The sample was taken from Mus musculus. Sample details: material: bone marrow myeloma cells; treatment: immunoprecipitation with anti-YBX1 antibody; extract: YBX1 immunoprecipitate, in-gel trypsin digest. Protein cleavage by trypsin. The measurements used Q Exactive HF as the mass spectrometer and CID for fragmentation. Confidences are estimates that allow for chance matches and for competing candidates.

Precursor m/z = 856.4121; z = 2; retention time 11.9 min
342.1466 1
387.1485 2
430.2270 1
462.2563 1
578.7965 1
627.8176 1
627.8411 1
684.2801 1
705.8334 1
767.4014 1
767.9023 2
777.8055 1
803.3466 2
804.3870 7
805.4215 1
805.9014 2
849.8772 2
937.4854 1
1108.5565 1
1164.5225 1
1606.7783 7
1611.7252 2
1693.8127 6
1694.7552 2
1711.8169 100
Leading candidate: EEQAPEPRPDTTVDK 0.90
Modified residues: none; Chemical formula: C71H114N20O29; Calculated mass: 1710.8061 Da; Precursor error: +2.1 ppm; Intensity explained: 70%; Cleavages seen: 4 of 14; From protein: G patch domain-containing protein 1 (Gpatch1, Q9DBM1); Taxon: Mus musculus
Peak annotations: 462.2563 is y(4)+; 627.8176 is y(11)++; 387.1485 is b(3)+; 684.2801 is b(6)+; 1711.8169 is p+